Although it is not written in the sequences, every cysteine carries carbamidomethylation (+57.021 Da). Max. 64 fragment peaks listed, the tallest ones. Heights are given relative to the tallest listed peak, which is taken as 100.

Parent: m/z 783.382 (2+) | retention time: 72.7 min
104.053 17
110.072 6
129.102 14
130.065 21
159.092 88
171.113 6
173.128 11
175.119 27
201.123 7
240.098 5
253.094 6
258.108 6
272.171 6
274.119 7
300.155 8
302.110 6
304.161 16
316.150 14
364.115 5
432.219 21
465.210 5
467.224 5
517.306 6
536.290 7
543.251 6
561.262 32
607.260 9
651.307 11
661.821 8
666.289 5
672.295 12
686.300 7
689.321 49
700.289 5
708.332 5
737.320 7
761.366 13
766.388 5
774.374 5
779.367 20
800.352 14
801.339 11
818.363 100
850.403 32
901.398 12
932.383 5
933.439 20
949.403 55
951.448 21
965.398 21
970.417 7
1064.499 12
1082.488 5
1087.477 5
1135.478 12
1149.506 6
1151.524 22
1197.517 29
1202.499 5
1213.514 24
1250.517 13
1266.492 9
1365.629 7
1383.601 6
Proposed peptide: SIDVSGDQSVLSCAK
ID confidence: 90%
Modified residues: only the fixed ones; Cleavages seen: 5 of 14; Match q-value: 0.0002; Residues the ladder does not order: S1-I2, G6-L11, S12-K15
Peak identities: y1-H2O 129.102, a2 173.128, b2 201.123, b3 316.150, y4 465.210, y5-NH3 561.262, parent-H2O++ 774.374, y10 1064.499, y11 1151.524, y13 1365.629
Looks chimeric with: IGEVHDGAATMDWM(+15.99)EQEQER, charge 3, m/z 783.33; its peaks: b2 171.113, y1 175.119, b3 300.155, y2 304.161, y3 432.219, b6 651.307, y5 689.321, b7 708.332, b8 779.367, y6 818.363, b9 850.403, b10 951.448, y7 965.398, b11 1082.488, b12 1197.517, b13 1383.601

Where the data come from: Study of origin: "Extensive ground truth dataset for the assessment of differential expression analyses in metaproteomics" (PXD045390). Protein cleavage by trypsin. Fragmentation by HCD; spectra measured on Orbitrap Exploris 480.